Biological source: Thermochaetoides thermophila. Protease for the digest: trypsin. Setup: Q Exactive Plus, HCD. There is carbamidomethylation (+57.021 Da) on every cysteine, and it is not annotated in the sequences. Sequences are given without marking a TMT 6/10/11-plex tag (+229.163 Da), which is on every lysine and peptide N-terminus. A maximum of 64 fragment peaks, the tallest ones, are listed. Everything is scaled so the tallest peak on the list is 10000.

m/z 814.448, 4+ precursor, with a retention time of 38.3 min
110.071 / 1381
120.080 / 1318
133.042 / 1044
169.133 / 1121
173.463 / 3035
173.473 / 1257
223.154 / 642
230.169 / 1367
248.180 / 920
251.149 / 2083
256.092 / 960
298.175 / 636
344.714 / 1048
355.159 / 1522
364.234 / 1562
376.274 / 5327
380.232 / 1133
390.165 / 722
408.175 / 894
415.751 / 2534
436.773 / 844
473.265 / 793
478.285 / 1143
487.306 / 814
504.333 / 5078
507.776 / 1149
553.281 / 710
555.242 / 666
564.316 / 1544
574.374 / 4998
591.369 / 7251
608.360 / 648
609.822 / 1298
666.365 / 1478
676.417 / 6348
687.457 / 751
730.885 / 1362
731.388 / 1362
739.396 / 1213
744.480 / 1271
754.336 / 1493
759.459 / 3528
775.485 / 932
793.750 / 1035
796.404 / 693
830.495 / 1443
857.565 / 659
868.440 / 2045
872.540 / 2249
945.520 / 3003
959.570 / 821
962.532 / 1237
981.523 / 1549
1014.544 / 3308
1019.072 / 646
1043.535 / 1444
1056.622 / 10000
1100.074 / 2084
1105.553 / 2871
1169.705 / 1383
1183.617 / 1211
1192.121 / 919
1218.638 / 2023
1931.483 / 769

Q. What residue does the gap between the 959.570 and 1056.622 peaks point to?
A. Gap: 97.052 | Match: proline (P) | Residue mass: 97.053

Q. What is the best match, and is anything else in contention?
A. TFLPAADCLLEMMILHLPSPVTAQK - very strong

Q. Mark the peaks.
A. {"110.07": "imm. H", "120.08": "imm. F", "133.04": "imm. C(cam)", "223.15": "int(LH-CO)", "230.17": "intact tag", "251.15": "int(LH)", "298.18": "int(LPS)", "355.16": "int(PAAD)", "364.23": "int(ILH)", "376.27": "y1", "436.77": "y6²⁺", "478.29": "b2", "487.31": "y2-NH3", "504.33": "y2", "591.37": "b3", "676.42": "y4", "759.46": "b5", "775.49": "y5", "830.50": "b6", "872.54": "y6", "945.52": "b7", "959.57": "y7", "962.53": "y15²⁺", "1019.07": "y16²⁺", "1043.54": "b16²⁺", "1056.62": "y8", "1100.07": "b17²⁺", "1105.55": "b8", "1169.71": "y9", "1192.12": "b19²⁺", "1218.64": "b9"}

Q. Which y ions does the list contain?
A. y1, y2, y4, y5, y6, y7, y8, y9, y15 and y16.

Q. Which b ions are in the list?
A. b2, b3, b5, b6, b7, b8, b9, b16, b17 and b19.

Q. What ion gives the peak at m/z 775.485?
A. m/z 775.485 is assigned as y5, that is, the last 5 residues (VTAQK), charge 1+.